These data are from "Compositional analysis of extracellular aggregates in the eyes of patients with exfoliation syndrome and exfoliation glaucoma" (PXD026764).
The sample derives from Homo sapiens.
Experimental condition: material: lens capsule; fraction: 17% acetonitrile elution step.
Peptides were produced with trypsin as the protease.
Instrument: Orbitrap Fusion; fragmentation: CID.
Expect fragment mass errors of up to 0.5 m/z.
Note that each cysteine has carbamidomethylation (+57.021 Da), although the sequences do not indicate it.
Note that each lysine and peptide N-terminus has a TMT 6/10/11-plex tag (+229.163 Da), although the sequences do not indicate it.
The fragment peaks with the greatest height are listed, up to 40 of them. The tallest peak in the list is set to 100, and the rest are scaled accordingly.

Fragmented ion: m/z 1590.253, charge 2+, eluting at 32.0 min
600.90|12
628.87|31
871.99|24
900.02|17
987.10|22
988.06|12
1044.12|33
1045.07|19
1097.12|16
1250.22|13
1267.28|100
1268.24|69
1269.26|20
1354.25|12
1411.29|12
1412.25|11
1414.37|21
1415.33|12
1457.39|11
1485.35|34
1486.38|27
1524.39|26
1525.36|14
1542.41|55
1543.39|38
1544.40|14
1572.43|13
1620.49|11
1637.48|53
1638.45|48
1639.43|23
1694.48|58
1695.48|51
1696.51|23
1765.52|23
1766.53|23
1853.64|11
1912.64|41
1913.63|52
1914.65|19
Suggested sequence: GPTGSP(ox)GTSGP(ox)P(ox)GSAGP(ox)P(ox)GSP(ox)GPQGSTGPQGIR (25%)
Precursor neutral mass: 3178.491 Da
Ions assigned: 628.87 (b5); 871.99 (y9 or a8); 900.02 (b8); 987.10 (b9); 988.06 (b9 M+1); 1044.12 (b10); 1045.07 (b10 M+1); 1097.12 (y11 or y24 2+); 1250.22 (y13-NH3); 1267.28 (y13); 1268.24 (y13 M+1); 1354.25 (y14); 1411.29 (y15); 1412.25 (y15 M+1); 1414.37 (b14); 1415.33 (b14 M+1); 1457.39 (a15); 1485.35 (b15); 1486.38 (b15 M+1); 1524.39 (y16); 1525.36 (y16 M+1); 1542.41 (b16); 1543.39 (b16 M+1); 1620.49 (y17-NH3); 1637.48 (y17); 1638.45 (y17 M+1); 1694.48 (y18); 1695.48 (y18 M+1); 1765.52 (y19); 1766.53 (y19 M+1); 1912.64 (b20); 1913.63 (b20 M+1)